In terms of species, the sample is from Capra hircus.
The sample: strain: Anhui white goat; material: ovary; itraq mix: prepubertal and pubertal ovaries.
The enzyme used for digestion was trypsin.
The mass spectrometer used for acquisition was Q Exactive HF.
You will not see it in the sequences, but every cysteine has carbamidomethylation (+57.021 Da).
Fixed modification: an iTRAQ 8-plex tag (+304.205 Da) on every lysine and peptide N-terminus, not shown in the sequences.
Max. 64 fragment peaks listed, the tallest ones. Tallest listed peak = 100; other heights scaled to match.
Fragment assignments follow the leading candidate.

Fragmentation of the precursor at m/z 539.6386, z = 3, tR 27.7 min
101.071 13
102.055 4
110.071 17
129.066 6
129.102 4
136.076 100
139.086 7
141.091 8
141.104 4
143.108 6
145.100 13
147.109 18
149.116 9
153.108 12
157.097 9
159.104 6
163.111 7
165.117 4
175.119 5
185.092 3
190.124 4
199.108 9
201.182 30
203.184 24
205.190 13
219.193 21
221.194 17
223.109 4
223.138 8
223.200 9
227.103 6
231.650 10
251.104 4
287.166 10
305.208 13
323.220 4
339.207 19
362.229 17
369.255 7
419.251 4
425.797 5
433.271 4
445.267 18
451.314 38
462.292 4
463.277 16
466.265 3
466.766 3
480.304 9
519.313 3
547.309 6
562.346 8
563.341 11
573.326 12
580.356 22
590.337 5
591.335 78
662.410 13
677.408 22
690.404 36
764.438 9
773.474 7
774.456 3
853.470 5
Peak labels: [(451.31, "y1 +K"), (580.36, "y2 +E"), (677.41, "y3 +P"), (339.21, "y3^2"), (764.44, "y4 +S"), (362.23, "b1 +G"), (463.28, "b2 +T"), (591.34, "b3 +Q"), (690.40, "b4 +V"), (853.47, "b5 +Y"), (562.35, "y2-18"), (445.27, "b2-18"), (573.33, "b3-18"), (563.34, "a3"), (662.41, "a4"), (157.10, "SP-28 internal"), (185.09, "SP internal"), (101.07, "Q immonium"), (102.06, "E immonium"), (136.08, "Y immonium"), (305.21, "tag ion")]
Peptide call: GTQVYSPEK
Confidence: 99%
Molecular formula: C58[13C]14H117N17[15N]2O22 | Error: -5.6 ppm | Intensity explained: 56% | Bond coverage: 8 of 8 | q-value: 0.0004 | Observed mass: 1615.894 Da | Order taken from the database: none